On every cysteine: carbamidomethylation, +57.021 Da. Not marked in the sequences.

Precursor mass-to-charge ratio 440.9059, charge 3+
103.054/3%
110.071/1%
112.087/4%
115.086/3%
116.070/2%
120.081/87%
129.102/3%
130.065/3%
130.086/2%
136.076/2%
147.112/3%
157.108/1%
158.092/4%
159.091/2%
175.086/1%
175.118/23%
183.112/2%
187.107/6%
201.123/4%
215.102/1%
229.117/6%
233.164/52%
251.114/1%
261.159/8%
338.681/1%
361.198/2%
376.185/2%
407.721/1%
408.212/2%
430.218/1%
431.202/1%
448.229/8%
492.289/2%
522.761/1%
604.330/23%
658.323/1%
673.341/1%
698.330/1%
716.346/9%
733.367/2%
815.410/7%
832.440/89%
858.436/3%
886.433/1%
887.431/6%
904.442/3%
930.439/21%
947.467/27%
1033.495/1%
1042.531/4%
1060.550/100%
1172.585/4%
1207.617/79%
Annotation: 175.118 -> y1 +R, 361.198 -> y2 +W, 448.229 -> y3 +S, 604.330 -> y4 +R, 733.367 -> y5 +E, 832.440 -> y6 +V, 947.467 -> y7 +D, 1060.550 -> y8 +I, 1207.617 -> y9 +F, 261.159 -> b2 +LF, 157.108 -> y1-H2O, 158.092 -> y1-NH3, 430.218 -> y3-H2O, 431.202 -> y3-NH3, 716.346 -> y5-NH3, 815.410 -> y6-NH3, 407.721 -> y6-H2O++, 408.212 -> y6-NH3++, 930.439 -> y7-NH3, 1042.531 -> y8-H2O, 233.164 -> a2, 187.107 -> int(DV-CO), 201.123 -> int(ID-CO), 215.102 -> int(DV), 229.117 -> int(ID), 376.185 -> int(FID), 112.087 -> imm(R-NH3), 120.081 -> imm(F), 159.091 -> imm(W)
Matches:
* LFIDVERSWR - confident, 99%
Mods: none
Molecular formula: C61H93N17O16
Calculated monoisotopic mass: 1319.6986 Da
Error: -2.1 ppm
Matched intensity: 92%
Cleavages seen: 9 of 9
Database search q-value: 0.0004
Measured neutral mass: 1319.696 Da
Residues whose order the peaks leave open: none

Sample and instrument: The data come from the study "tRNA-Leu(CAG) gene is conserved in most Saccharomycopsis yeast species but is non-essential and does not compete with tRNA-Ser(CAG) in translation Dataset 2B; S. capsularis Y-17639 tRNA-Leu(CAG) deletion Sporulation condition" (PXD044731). Material from Saccharomycopsis capsularis was analysed. Sample conditions: strain: NRRL Y-17639; genotype: tRNA-Leu(CAG) deletion; material: cells; treatment: sporulation condition; medium: YM agar; time: 24 days at 25 °C. Protease used: trypsin. MS instrument: Q Exactive. Fragment m/z values are singly charged equivalents where a charge could be assigned, and as recorded otherwise.